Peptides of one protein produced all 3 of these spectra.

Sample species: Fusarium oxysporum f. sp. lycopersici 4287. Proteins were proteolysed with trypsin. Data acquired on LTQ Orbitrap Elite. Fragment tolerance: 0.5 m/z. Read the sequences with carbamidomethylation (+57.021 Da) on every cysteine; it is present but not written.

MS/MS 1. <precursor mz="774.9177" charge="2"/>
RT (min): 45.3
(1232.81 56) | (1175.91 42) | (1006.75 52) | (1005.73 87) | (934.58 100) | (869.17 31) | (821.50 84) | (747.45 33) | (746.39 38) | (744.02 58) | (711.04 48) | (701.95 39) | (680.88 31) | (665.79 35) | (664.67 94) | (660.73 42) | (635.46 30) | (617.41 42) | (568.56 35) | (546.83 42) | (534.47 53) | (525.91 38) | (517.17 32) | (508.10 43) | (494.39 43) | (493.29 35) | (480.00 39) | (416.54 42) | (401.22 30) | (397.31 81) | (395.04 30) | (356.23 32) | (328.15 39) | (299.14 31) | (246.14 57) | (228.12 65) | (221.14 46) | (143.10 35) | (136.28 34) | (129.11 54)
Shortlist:
1. STGAGGLAIWTHHLK, probability 0.99
Ions assigned:
934.58 → y7+
1005.73 → y8+
821.50 → y6+
397.31 → y3+
228.12 → b3-H2O+
246.14 → b3+
1232.81 → y11+
129.11 → y1-H2O+
534.47 → y4+
1006.75 → y8+ iso1
1175.91 → y10+
701.95 → b14++
356.23 → b5-H2O+
299.14 → b4-H2O+
680.88 → y13++
635.46 → y5+

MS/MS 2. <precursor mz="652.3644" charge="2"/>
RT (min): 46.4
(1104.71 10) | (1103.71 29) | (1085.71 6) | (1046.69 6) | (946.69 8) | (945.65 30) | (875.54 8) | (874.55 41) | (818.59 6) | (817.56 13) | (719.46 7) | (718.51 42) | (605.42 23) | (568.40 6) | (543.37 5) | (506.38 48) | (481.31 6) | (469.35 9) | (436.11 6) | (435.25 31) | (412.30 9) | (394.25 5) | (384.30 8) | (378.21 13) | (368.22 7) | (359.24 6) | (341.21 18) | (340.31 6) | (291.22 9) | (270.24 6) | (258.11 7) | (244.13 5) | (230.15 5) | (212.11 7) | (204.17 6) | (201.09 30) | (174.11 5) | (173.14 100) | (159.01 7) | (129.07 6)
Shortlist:
1. SLGTAGVLVAGSSGK, probability 0.99
Ions assigned:
173.14 → a2+
506.38 → y6+
718.51 → y8+
874.55 → y10+
435.25 → y5+
201.09 → b2+
945.65 → y11+
1103.71 → y13+
605.42 → y7+
341.21 → b4-H2O+
817.56 → y9+
378.21 → y4+
1104.71 → y13+ iso1
291.22 → y3+
469.35 → b6-H2O+
412.30 → b5-H2O+
875.54 → y10+ iso1
946.69 → y11+ iso1
719.46 → y8+ iso1
258.11 → b3+
436.11 → y5+ iso1
1046.69 → y12+
204.17 → y2+
359.24 → b4+
129.07 → y1-H2O+
1085.71 → y13-H2O+
818.59 → y9+ iso1
568.40 → b7-H2O+
543.37 → y13-H2O++
230.15 → a3+

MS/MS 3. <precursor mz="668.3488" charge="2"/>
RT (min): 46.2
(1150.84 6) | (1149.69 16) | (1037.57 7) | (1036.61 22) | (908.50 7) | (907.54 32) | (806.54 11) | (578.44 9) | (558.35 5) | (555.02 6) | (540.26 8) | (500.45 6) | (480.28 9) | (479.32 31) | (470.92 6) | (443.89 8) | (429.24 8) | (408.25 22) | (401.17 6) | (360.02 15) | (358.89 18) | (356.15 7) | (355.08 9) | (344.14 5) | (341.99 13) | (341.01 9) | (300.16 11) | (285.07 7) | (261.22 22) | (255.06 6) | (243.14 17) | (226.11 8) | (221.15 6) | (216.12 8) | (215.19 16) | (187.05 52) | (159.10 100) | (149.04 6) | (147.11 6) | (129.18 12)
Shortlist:
1. SVLETNNVAFNK, probability 0.99
Ions assigned:
159.10 → a2+
187.05 → b2+
907.54 → y8+
479.32 → y4+
408.25 → y3+
261.22 → y2+
1036.61 → y9+
243.14 → y2-H2O+
1149.69 → y10+
129.18 → y1-H2O+
300.16 → b3+
806.54 → y7+
578.44 → y5+
480.28 → y4+ iso1
429.24 → b4+
908.50 → y8+ iso1
1037.57 → y9+ iso1
1150.84 → y10+ iso1
401.17 → a4+
147.11 → y1+

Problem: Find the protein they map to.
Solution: FAD-binding PCMH-type domain-containing protein (FOXG_04049, A0A0J9UMM2).

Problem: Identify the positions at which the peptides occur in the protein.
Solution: STGAGGLAIWTHHLK (157-171), SVLETNNVAFNK (414-425), SLGTAGVLVAGSSGK (429-443).

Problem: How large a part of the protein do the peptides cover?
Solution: 7% of the sequence (42 out of 562 residues).